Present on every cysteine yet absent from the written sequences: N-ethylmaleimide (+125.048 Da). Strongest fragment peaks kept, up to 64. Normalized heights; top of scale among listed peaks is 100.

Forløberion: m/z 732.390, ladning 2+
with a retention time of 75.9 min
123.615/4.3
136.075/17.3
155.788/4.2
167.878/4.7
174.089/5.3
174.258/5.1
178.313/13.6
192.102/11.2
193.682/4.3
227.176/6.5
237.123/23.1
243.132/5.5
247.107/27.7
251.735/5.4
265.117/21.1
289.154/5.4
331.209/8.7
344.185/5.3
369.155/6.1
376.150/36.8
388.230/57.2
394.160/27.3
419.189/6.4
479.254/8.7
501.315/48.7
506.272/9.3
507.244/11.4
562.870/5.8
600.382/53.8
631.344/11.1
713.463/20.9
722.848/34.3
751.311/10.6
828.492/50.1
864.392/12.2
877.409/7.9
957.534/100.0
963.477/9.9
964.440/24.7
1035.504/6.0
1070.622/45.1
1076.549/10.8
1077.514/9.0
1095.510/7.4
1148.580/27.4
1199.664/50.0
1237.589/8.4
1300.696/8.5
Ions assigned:
m/z 331.209: y3 +GRV
m/z 388.230: y4 +G
m/z 501.315: y5 +I
m/z 600.382: y6 +V
m/z 713.463: y7 +I
m/z 828.492: y8 +D
m/z 957.534: y9 +E
m/z 1070.622: y10 +I
m/z 1199.664: y11 +E
m/z 1300.696: y12 +T
m/z 265.117: b2 +YT
m/z 394.160: b3 +E
m/z 507.244: b4 +I
m/z 751.311: b6 +ED
m/z 864.392: b7 +I
m/z 963.477: b8 +V
m/z 1076.549: b9 +I
m/z 247.107: b2-H2O
m/z 376.150: b3-H2O
m/z 237.123: a2
m/z 243.132: EI internal
m/z 136.075: imm(Y)
Plausible peptides:
#1 YTEIEDIVIGGRV | 0.99
Mods: none | Molecular formula: C65H106N16O22 | Theoretical neutral mass: 1462.7668 Da | Share of listed intensity explained: 73%

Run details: Species listed for the study: Yarrowia lipolytica and Rhodotorula toruloides. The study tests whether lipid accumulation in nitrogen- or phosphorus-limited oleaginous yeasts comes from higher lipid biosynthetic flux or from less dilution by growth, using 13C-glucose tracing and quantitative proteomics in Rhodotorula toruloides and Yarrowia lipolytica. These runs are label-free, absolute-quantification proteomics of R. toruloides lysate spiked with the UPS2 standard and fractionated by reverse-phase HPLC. Conditions of this sample: strain: IFO0880; material: cells; method: label-free data-dependent acquisition, Orbitrap Fusion Lumos. Proteins were cut into peptides with trypsin. Spectra were acquired by HCD fragmentation.